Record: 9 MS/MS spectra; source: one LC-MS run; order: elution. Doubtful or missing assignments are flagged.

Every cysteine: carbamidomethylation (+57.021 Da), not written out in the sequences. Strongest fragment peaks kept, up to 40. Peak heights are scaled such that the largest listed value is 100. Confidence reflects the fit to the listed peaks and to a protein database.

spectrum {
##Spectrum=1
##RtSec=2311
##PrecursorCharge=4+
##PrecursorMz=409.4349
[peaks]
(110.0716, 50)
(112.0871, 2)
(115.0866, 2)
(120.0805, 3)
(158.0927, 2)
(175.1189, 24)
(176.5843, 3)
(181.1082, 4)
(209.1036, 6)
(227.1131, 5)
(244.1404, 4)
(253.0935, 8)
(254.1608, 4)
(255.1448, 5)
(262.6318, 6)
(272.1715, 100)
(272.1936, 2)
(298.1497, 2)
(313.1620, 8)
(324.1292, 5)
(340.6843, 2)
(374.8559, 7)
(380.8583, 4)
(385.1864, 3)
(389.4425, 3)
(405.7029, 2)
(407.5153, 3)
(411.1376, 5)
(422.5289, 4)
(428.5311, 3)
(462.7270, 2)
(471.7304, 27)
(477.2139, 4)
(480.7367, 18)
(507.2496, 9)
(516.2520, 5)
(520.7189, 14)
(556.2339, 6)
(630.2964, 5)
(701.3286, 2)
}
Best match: SRS[Phospho]PNRFDAHDPR
Reliability: high, 98%
Marked peaks: 175.1189 [y1+] | 272.1715 [y2+] | 262.6318 [y4++] | 298.1497 [y5++] | 507.2496 [y8++] | 244.1404 [b2+] | 411.1376 [b3+] | 520.7189 [b8++] | 556.2339 [b9++] | 158.0927 [y1-NH3+] | 254.1608 [y2-H2O+] | 255.1448 [y2-NH3+] | 227.1131 [b2-NH3+] | 313.1620 [b3-H3PO4+] | 340.6843 [b6-H3PO4++] | 471.7304 [b8-H3PO4++] | 181.1082 [AH-CO internal] | 209.1036 [AH internal] | 253.0935 [HD internal] | 324.1292 [DAH internal] | 630.2964 [PNRFD internal] | 110.0716 [imm(H)] | 112.0871 [imm(R-NH3)] | 120.0805 [imm(F)]

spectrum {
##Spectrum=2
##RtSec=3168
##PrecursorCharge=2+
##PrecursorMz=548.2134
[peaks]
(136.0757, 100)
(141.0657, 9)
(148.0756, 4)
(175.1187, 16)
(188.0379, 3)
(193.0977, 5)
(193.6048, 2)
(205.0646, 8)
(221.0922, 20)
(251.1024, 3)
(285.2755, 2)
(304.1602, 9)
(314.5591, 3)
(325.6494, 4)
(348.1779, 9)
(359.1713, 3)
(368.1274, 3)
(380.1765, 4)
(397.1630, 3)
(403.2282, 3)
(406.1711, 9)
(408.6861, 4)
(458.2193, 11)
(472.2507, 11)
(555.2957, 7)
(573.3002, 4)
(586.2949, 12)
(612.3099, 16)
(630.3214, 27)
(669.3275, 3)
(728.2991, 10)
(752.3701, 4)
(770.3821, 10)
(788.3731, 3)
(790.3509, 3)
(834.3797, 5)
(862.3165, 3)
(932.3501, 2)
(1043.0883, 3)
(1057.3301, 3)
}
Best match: YGM[Oxidation]GTS[Phospho]VER
Reliability: fairly high, 95%
Marked peaks: 175.1187 [y1+] | 304.1602 [y2+] | 403.2282 [y3+] | 728.2991 [y6+] | 932.3501 [y8+] | 221.0922 [b2+] | 368.1274 [b3+] | 472.2507 [y4-H3PO4+] | 573.3002 [y5-H3PO4+] | 630.3214 [y6-H3PO4+] | 834.3797 [y8-H3PO4+] | 193.0977 [a2+] | 205.0646 [GM[Oxidation] internal] | 136.0757 [imm(Y)]

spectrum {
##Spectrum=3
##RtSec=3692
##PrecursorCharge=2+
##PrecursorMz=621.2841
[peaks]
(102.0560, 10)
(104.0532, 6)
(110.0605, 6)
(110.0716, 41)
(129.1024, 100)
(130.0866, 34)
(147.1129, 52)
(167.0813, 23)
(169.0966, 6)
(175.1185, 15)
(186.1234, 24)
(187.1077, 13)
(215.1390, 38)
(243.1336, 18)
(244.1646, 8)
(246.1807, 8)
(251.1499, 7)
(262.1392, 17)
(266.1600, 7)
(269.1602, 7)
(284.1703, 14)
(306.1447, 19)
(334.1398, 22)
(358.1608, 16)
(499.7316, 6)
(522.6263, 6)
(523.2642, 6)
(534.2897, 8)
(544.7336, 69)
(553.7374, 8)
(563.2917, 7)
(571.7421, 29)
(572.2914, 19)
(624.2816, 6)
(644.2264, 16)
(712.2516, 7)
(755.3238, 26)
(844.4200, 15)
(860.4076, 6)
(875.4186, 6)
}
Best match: KGT[Phospho]FTDDLHK
Reliability: fairly high, 85%
Marked peaks: 147.1129 [y1+] | 284.1703 [y2+] | 875.4186 [y7+] | 186.1234 [b2+] | 129.1024 [y1-H2O+] | 130.0866 [y1-NH3+] | 266.1600 [y2-H2O+] | 169.0966 [b2-NH3+] | 269.1602 [b3-H3PO4+] | 860.4076 [b8-H3PO4+] | 572.2914 [precursor-H3PO4++] | 110.0716 [imm(H)]

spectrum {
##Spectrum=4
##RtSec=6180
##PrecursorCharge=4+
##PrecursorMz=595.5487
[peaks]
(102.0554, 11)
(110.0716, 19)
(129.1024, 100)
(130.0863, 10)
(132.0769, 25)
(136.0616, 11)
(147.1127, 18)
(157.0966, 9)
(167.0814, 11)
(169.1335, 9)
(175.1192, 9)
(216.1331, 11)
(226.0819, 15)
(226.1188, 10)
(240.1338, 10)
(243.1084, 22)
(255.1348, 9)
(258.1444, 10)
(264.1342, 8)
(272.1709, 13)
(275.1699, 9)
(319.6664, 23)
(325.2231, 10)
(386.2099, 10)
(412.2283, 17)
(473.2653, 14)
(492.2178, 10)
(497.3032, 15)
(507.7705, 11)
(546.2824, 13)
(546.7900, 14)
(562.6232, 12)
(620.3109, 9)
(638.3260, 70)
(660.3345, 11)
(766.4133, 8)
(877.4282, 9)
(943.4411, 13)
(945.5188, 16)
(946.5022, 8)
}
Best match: NQLNKETDPVKS[Phospho]PPLPEHQK
Reliability: fairly high, 90%
Marked peaks: 147.1127 [y1+] | 275.1699 [y2+] | 412.2283 [y3+] | 638.3260 [y5+] | 319.6664 [y5++] | 945.5188 [y8+] | 473.2653 [y8++] | 243.1084 [b2+] | 943.4411 [b8+] | 129.1024 [y1-H2O+] | 130.0863 [y1-NH3+] | 258.1444 [y2-NH3+] | 620.3109 [y5-H2O+] | 507.7705 [y9-H3PO4++] | 226.0819 [b2-NH3+] | 325.2231 [PVK internal] | 492.2178 [PVKS[Phospho] internal] | 102.0554 [imm(E)] | 110.0716 [imm(H)]

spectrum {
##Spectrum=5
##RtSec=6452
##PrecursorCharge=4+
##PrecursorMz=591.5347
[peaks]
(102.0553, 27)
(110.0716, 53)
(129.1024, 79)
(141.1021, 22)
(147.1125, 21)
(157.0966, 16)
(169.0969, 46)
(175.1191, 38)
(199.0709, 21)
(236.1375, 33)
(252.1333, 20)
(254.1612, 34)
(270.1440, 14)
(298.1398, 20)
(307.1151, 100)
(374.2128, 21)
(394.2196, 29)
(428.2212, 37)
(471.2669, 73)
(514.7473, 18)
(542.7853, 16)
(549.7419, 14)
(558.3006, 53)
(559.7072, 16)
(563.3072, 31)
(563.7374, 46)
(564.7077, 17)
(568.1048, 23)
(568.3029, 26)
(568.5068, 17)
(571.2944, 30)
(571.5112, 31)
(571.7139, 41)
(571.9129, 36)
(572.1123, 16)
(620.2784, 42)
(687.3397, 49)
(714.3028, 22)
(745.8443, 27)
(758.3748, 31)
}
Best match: RPAS[Phospho]PSSPEHLPATPAESPAQR
Reliability: low, 60%
Also possible: RPASPSS[Phospho]PEHLPATPAESPAQR - very low, 30%; RPASPS[Phospho]SPEHLPATPAESPAQR - very low, 5%
The peaks do not settle the modification site.
Marked peaks for the leading candidate: 175.1191 [y1+] | 374.2128 [y3+] | 471.2669 [y4+] | 236.1375 [y4++] | 558.3006 [y5+] | 687.3397 [y6+] | 758.3748 [y7+] | 428.2212 [y8++] | 254.1612 [b2+] | 563.7374 [b10++] | 620.2784 [b11++] | 394.2196 [b4-H3PO4+] | 514.7473 [b10-H3PO4++] | 571.2944 [b11-H3PO4++] | 745.8443 [b14-H2O++] | 141.1021 [PA-CO internal] | 169.0969 [PA internal] | 252.1333 [PAT-H2O internal] | 270.1440 [PAT internal] | 298.1398 [PAE internal] | 102.0553 [imm(E)] | 110.0716 [imm(H)]

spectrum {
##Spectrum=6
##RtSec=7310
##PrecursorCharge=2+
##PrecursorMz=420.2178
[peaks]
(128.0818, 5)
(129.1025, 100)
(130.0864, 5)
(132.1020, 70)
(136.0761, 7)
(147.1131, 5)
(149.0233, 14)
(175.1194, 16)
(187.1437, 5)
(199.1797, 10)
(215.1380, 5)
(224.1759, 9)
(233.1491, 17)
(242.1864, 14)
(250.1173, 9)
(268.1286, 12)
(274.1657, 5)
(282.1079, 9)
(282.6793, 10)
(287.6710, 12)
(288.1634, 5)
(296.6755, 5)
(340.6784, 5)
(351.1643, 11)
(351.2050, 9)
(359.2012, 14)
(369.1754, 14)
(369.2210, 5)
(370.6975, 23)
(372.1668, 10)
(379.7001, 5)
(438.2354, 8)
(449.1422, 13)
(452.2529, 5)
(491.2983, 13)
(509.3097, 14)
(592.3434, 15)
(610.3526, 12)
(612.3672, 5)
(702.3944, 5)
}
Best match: KLPS[Phospho]TTL
Reliability: fairly high, 85%
Also possible: KLPST[Phospho]TL - very low, 10%
The peaks do not settle the modification site.
Marked peaks for the leading candidate: 132.1020 [y1+] | 233.1491 [y2+] | 242.1864 [b2+] | 215.1380 [y2-H2O+] | 224.1759 [b2-H2O+] | 509.3097 [b5-H3PO4+] | 610.3526 [b6-H3PO4+]

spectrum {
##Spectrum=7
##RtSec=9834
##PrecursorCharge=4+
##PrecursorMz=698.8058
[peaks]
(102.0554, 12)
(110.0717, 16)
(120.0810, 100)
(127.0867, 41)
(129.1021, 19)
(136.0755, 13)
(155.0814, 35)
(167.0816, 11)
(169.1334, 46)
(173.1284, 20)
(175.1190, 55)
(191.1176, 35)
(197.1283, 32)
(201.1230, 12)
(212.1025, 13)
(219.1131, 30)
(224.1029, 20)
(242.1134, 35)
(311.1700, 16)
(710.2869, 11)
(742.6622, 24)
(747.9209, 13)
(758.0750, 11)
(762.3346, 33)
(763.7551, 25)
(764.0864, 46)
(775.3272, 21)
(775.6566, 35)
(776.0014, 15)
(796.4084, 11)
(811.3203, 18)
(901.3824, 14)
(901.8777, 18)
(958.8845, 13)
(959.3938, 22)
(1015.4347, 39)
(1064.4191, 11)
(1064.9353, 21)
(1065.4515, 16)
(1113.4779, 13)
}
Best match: GPSLNPVLDYDHGSRSQES[Phospho]GYYDR
Reliability: low, 60%
Also possible: GPSLNPVLDYDHGSRS[Phospho]QESGYYDR - very low, 15%; GPSLNPVLDYDHGS[Phospho]RSQESGYYDR - very low, 15%
The peaks do not settle the modification site.
Marked peaks for the leading candidate: 175.1190 [y1+] | 811.3203 [y13++] | 1064.4191 [y17++] | 775.3272 [y19+++] | 155.0814 [b2+] | 242.1134 [b3+] | 762.3346 [y13-H3PO4++] | 901.3824 [y15-H3PO4++] | 958.8845 [y16-H3PO4++] | 1015.4347 [y17-H3PO4++] | 224.1029 [b3-H2O+] | 127.0867 [a2+] | 311.1700 [NPV internal] | 102.0554 [imm(E)] | 110.0717 [imm(H)] | 136.0755 [imm(Y)] | 775.6566 [y19+++ isotope] | 901.8777 [y15-H3PO4++ isotope] | 959.3938 [y16-H3PO4++ isotope]

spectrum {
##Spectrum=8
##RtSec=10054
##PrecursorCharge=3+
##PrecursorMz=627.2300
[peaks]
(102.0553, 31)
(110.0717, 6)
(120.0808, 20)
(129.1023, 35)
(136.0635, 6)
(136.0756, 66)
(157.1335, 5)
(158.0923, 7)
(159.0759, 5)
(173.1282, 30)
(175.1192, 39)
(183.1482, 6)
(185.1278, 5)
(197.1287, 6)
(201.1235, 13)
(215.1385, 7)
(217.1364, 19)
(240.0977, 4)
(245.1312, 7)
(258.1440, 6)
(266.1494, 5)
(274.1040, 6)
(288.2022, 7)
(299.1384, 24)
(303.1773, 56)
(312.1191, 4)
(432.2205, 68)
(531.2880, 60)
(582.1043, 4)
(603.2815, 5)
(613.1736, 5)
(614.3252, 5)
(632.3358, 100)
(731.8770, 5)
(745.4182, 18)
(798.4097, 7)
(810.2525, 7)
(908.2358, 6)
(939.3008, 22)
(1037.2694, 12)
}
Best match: YYS[Phospho]DS[Phospho]DDELTVEQR
Reliability: low, 55%
Also possible: Y[Phospho]YSDS[Phospho]DDELTVEQR - very low, 15%; Y[Phospho]YS[Phospho]DSDDELTVEQR - very low, 15%; YY[Phospho]SDS[Phospho]DDELTVEQR - very low, 5%
The peaks do not settle the modification site.
Marked peaks for the leading candidate: 175.1192 [y1+] | 303.1773 [y2+] | 432.2205 [y3+] | 531.2880 [y4+] | 266.1494 [y4++] | 632.3358 [y5+] | 745.4182 [y6+] | 158.0923 [y1-NH3+] | 614.3252 [y5-H2O+] | 908.2358 [b7-H3PO4+] | 1037.2694 [b8-H3PO4+] | 299.1384 [a2+] | 173.1282 [TV-CO internal] | 197.1287 [LT-H2O internal] | 201.1235 [TV internal] | 215.1385 [LT internal] | 102.0553 [imm(E)] | 136.0756 [imm(Y)]

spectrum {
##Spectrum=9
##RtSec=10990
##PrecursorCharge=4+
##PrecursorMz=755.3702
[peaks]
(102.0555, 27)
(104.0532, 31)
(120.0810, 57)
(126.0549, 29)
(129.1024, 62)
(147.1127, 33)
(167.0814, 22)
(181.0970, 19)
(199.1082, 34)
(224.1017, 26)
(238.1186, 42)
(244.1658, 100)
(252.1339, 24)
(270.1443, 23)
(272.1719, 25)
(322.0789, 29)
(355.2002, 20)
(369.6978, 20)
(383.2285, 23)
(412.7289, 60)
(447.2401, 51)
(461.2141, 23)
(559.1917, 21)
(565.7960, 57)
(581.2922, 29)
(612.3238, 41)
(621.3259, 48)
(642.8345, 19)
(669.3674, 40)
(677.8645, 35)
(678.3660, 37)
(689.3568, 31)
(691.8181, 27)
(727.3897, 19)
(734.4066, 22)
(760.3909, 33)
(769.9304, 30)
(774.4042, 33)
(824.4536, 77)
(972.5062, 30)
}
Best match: RKADTTTPTPTAILAPGS[Phospho]PAS[Phospho]PPGSLEPK
Reliability: fairly high, 90%
Marked peaks: 147.1127 [y1+] | 244.1658 [y2+] | 727.3897 [y7+] | 824.4536 [y8+] | 412.7289 [y8++] | 774.4042 [b7+] | 972.5062 [b9+] | 621.3259 [b12++] | 677.8645 [b13++] | 734.4066 [b14++] | 769.9304 [b15++] | 129.1024 [y1-H2O+] | 355.2002 [y3-H2O+] | 612.3238 [y6-H2O+] | 447.2401 [y9-H3PO4++] | 691.8181 [y14-H3PO4++] | 669.3674 [b13-NH3++] | 181.0970 [TP-H2O internal] | 199.1082 [TP internal] | 252.1339 [PPG internal] | 270.1443 [PTA internal] | 322.0789 [PGS[Phospho] internal] | 383.2285 [PTAI internal] | 581.2922 [PPGSLE internal] | 102.0555 [imm(E)] | 678.3660 [b13++ isotope]

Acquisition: Sample species: Homo sapiens. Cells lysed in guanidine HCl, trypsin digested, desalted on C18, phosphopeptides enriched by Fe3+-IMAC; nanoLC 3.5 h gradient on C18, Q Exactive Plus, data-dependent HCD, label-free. Sample details: health: multiple myeloma; strain: AMO-1; extract: phosphopeptide enrichment (Fe3+-IMAC). Protease for the digest: trypsin. How were the spectra acquired? On Q Exactive Plus, using HCD.